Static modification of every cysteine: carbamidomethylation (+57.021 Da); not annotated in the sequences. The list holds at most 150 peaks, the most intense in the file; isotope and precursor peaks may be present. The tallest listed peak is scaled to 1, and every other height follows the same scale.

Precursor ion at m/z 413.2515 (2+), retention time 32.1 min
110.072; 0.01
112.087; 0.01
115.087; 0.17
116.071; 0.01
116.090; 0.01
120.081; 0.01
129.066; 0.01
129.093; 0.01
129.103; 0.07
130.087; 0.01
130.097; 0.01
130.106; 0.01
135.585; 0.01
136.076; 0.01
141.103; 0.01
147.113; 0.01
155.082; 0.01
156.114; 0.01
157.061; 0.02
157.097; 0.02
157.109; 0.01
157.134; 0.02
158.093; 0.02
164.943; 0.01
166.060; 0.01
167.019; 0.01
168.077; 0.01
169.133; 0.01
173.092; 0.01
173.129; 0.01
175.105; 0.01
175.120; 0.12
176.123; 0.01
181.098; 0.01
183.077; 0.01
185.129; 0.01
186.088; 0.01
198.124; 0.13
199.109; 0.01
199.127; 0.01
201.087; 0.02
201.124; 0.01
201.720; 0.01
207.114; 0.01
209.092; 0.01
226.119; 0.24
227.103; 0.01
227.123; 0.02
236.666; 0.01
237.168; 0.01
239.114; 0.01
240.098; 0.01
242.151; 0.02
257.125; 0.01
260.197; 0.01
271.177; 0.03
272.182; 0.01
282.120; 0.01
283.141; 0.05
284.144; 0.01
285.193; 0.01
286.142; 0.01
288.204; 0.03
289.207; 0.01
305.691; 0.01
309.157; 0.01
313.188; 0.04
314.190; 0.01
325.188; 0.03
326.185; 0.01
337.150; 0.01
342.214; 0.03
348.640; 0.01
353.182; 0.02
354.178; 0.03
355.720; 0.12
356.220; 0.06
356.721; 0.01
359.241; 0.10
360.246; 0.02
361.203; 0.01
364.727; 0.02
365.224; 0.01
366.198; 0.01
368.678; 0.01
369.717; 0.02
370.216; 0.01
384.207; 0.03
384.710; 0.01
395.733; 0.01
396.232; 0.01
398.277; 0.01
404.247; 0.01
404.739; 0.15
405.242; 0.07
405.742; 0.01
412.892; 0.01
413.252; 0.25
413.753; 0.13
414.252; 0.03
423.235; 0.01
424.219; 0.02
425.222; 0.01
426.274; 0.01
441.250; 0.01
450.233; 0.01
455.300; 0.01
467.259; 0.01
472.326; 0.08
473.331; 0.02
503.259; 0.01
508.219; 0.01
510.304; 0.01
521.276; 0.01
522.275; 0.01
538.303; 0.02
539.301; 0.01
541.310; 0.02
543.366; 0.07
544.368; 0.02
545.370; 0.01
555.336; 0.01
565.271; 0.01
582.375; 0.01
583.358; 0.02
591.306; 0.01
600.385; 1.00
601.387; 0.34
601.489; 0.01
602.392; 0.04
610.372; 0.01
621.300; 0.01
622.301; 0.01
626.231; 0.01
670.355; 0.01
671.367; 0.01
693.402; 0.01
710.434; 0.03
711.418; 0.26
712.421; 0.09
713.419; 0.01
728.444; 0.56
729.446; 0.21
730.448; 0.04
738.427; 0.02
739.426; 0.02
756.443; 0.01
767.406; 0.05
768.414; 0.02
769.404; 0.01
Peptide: PQGALAIR (0.99)
PTMs: none
Molecular formula: C36H64N12O10
Calculated monoisotopic mass: 824.4868 Da
Matched intensity: 81%
Backbone bonds with an ion: 7 of 7
Protein match: Importin-9 (IPO9, Q96P70)
Position in protein: 67-74
Precursor neutral mass: 824.488 Da
Residues the ladder does not order: none
Ion assignments:
- 112.09: imm. R-NH3
- 129.07: int. GA
- 157.11: y1-H2O
- 157.13: int. AL-CO
- 158.09: y1-NH3
- 175.12: y1
- 176.12: y1 iso1
- 185.13: int. AL
- 186.09: int. QG
- 198.12: a2
- 199.13: a2 iso1
- 209.09: b2-NH3
- 226.12: b2
- 227.12: b2 iso1
- 236.67: y4++
- 242.15: int. GAL
- 257.13: int. QGA
- 271.18: y2-NH3
- 272.18: y2-NH3 iso1
- 283.14: b3
- 284.14: b3 iso1
- 288.20: y2
- 289.21: y2 iso1
- 313.19: int. GALA
- 314.19: int. GALA iso1
- 326.19: a4
- 337.15: b4-NH3
- 342.21: y3-NH3
- 354.18: b4
- 359.24: y3
- 360.25: y3 iso1
- 364.73: y7++
- 404.25: prec-H2O++
- 404.74: prec-NH3++
- 405.24: prec-NH3++ iso1
- 405.74: prec-NH3++ iso2
- 413.25: prec++
- 413.75: prec++ iso1
- 414.25: prec++ iso2
- 450.23: b5-NH3
- 455.30: y4-NH3
- 467.26: b5
- 472.33: y4
- 473.33: y4 iso1
- 510.30: a6
- 521.28: b6-NH3
- 522.28: b6-NH3 iso1
- 538.30: b6
- 539.30: b6 iso1
- 543.37: y5
- 544.37: y5 iso1
- 545.37: y5 iso2
- 583.36: y6-NH3
- 600.39: y6
- 601.39: y6 iso1
- 602.39: y6 iso2
- 711.42: y7-NH3
- 712.42: y7-NH3 iso1
- 713.42: y7-NH3 iso2
- 728.44: y7
- 729.45: y7 iso1
- 730.45: y7 iso2
Likely interfering peptide: GVEAIPEGSHIK (3+), giving y1 147.11, b2 157.10, y2 260.20, b3 286.14, y5 541.31, y6 670.36, y7 767.41

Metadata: The specimen is from Homo sapiens. Peptides were fragmented with HCD.